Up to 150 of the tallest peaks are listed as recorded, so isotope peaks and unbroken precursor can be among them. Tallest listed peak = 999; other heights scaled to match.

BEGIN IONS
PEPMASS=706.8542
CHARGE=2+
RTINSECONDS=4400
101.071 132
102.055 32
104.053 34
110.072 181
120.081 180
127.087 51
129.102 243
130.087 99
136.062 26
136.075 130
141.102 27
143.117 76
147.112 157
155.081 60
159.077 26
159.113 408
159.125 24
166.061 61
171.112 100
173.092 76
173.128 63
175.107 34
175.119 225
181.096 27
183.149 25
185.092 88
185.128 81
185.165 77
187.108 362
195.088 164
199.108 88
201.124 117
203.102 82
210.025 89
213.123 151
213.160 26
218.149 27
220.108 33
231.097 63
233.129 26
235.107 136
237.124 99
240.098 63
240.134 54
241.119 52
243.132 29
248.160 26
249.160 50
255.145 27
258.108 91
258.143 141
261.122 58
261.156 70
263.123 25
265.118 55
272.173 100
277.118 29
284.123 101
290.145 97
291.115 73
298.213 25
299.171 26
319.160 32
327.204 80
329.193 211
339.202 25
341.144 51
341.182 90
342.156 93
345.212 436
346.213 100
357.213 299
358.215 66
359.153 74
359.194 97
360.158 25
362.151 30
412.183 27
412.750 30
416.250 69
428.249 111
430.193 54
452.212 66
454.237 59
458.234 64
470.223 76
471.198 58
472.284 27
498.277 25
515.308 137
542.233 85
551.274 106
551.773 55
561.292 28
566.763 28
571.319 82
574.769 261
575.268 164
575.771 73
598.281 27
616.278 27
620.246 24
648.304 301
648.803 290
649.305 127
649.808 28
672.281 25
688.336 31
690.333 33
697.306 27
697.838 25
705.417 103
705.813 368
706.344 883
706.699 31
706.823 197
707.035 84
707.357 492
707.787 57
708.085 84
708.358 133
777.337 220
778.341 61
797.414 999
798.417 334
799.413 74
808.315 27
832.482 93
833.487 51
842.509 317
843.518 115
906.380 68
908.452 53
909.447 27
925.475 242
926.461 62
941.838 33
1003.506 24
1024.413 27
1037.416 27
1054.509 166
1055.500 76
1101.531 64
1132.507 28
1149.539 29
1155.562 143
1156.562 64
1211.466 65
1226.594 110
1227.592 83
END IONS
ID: SVATEQPELEGPR
Reliability: very strong
Also possible: none found
Mods: none; Chemical formula: C59H97N17O23; Calculated monoisotopic mass: 1411.6943 Da; Error: -0.3 ppm; From protein: Nucleolar RNA helicase 2 (DDX21, Q9NR30); Order not fixed by the main ion series: S1-V2, P7-E8
What each peak is: 175.119 is y1 | 272.173 is y2 | 329.193 is y3 | 458.234 is y4 | 571.319 is y5 | 797.414 is y7 | 925.475 is y8 | 1054.509 is y9 | 1155.562 is y10 | 1226.594 is y11 | 187.108 is b2 | 258.143 is b3 | 359.194 is b4 | 255.145 is y2-17 | 908.452 is y8-17 | 454.237 is y8-18^2 | 240.134 is b3-18 | 341.182 is b4-18 | 470.223 is b5-18 | 598.281 is b6-18 | 159.113 is a2 | 697.838 is parent-18^2 | 284.123 is internal-EGP | 341.144 is internal-TEQ-18 | 359.153 is internal-TEQ | 430.193 is internal-ATEQ | 101.071 is Imm-Q | 102.055 is Imm-E | 360.158 is internal-TEQ 13C | 798.417 is y7 13C | 799.413 is y7 13C2 | 909.447 is y8-17 13C | 1156.562 is y10 13C | 1227.592 is y11 13C

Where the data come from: Sampled organism(s): Homo sapiens. The data were collected using HCD fragmentation.